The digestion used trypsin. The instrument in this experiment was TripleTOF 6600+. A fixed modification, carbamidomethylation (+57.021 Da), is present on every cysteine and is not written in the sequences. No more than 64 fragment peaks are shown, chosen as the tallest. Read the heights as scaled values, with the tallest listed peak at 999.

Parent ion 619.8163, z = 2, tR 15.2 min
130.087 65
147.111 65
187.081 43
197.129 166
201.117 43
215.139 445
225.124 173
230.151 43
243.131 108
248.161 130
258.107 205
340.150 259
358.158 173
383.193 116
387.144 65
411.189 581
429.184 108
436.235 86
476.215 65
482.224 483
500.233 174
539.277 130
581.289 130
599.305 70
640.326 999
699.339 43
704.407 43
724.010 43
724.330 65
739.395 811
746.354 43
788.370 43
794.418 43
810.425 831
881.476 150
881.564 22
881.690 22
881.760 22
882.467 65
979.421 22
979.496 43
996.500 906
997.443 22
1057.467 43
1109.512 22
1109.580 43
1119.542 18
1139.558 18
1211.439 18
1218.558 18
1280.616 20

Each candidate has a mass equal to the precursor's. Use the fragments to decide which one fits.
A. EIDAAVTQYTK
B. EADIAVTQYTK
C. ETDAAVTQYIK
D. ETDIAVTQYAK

A

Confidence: 99%
Fragment assignments:
  130.087 y1-NH3
  147.111 y1
  215.139 a2
  225.124 b2-H2O
  230.151 y2-H2O
  243.131 b2
  248.161 y2
  258.107 internal-DAA
  340.150 b3-H2O
  358.158 b3
  411.189 b4-H2O
  482.224 b5-H2O
  500.233 b5
  539.277 y4
  581.289 b6-H2O
  599.305 b6
  640.326 y5
  739.395 y6
  810.425 y7
  881.476 y8
  996.500 y9
  1109.580 y10